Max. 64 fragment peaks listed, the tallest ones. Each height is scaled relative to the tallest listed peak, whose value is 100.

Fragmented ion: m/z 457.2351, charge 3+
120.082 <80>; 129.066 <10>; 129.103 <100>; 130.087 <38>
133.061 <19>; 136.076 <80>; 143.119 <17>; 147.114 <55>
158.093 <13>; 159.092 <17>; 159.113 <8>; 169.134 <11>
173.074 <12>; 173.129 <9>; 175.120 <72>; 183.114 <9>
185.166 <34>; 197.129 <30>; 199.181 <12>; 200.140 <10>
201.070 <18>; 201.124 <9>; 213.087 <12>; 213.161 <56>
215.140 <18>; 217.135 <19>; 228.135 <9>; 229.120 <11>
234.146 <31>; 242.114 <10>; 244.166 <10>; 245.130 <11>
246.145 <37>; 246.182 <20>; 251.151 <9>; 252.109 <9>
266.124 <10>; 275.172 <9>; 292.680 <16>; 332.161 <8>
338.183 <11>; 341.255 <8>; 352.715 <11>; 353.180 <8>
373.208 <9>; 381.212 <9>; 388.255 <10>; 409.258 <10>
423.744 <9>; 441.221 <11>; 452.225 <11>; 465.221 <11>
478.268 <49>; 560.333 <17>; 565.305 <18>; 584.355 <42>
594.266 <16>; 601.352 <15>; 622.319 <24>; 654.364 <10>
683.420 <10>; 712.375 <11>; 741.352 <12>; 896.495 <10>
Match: KVLMEM[+15.9949]GSPFSK
Estimated confidence: tentative
Close rivals: KVLM[+15.9949]EMGSPFSK (tentative)
Species: Arabidopsis thaliana
Peak labels, taking the likeliest candidate: {"y1-H2O": 129.10, "Imm-F": 120.08, "y1": 147.11, "y4": 478.27, "y1-NH3": 130.09, "y2": 234.15, "y6": 622.32, "y5": 565.31, "int. GSP": 242.11, "b4-NH3^2+": 228.14, "y3": 381.21, "b3": 341.26, "int. SPF": 332.16}

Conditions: The analysed material came from Arabidopsis thaliana. Recorded for this sample: strain: Col-0; genotype: wild type; material: seedlings (cotyledons); treatment: none (no lincomycin); time: 6 days after sowing; extract: soluble protein fraction. Protein cleavage by trypsin. The experiment used Q Exactive as its mass spectrometer.